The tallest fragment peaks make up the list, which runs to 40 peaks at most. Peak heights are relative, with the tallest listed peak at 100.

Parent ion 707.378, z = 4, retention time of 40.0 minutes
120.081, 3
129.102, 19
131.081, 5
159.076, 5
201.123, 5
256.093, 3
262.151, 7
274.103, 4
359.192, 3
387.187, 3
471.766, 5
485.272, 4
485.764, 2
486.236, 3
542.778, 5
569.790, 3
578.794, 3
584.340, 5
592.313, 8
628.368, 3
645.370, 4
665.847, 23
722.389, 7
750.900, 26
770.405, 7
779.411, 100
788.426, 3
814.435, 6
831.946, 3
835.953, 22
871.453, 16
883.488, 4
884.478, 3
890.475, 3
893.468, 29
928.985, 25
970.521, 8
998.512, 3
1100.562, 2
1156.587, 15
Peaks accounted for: 120.081: imm F, 131.081: a2, 159.076: b2, 256.093: b3-18, 262.151: y2, 274.103: b3, 359.192: a4, 387.187: b4, 485.764: b10^2+, 486.236: y8^2+, 542.778: y9^2+, 569.790: b12-18^2+, 578.794: b12^2+, 592.313: y10^2+, 628.368: b6, 665.847: y11^2+, 722.389: y12^2+, 750.900: y13^2+, 770.405: y14-18^2+, 779.411: y14^2+, 814.435: b8, 835.953: y15^2+, 871.453: b9, 893.468: y16^2+, 928.985: y17^2+, 970.521: b10, 998.512: y19-17^2+, 1156.587: b12
Candidate: GTDIKLGEGVADLGGLFVLGTERHESR, probability 0.99
Modifications: none
Formula: C122H200N36O41
Bond coverage: 17 of 26
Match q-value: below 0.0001
Protein: Protein translocase subunit SecA (secA, B2UPV6)
Residues: 683-709
Observed mass: 2825.483 Da

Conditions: The sample was taken from Akkermansia muciniphila ATCC BAA-835. Conditions of this sample: strain: MucT (ATCC BAA-835); material: cells; medium: basal medium; treatment: vehicle control; time: 12 h. Proteins were subjected to digestion with trypsin. MS/MS on Orbitrap Exploris 480, fragmentation by HCD.